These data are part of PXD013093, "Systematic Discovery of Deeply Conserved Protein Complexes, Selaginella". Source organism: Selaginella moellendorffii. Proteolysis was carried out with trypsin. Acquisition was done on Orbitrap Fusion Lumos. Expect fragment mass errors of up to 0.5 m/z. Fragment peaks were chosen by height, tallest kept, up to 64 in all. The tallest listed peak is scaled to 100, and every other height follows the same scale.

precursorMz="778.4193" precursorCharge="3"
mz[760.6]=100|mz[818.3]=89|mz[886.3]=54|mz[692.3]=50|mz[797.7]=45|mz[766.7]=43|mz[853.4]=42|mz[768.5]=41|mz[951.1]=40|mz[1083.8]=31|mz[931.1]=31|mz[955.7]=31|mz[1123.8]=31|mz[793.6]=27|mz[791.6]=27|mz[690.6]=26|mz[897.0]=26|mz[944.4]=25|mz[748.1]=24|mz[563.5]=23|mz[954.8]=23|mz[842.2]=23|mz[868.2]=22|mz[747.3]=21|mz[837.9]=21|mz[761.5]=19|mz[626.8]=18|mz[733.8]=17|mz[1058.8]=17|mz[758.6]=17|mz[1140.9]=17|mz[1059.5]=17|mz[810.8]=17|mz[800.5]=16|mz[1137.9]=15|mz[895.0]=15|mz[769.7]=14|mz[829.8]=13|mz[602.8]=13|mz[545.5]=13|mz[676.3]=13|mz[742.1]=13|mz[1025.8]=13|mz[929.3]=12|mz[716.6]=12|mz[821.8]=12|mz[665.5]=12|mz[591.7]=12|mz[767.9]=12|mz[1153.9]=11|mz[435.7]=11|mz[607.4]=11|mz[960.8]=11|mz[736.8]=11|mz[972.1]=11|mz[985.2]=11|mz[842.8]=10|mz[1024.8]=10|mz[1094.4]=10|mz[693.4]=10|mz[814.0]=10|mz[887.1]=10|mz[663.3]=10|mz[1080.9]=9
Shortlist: {"AKPIWESLVILEYVEETWK": "high, 99%"}
Chemical formula: C112H169N23O31
Calculated monoisotopic mass: 2332.2355 Da
Intensity explained: 21%
Cleavages seen: 8 of 18
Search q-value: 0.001
Residues the ladder does not order: A1-V9, E16-W18
Fragment ions: 545.5 y4-H2O | 563.5 y4 | 690.6 b12++ | 692.3 y5 | 693.4 y5 isotope | 791.6 y6 | 821.8 b14++ | 886.3 b15++ | 954.8 y7 | 1024.8 b9 | 1083.8 y8 | 1094.4 b18++ | 1137.9 b10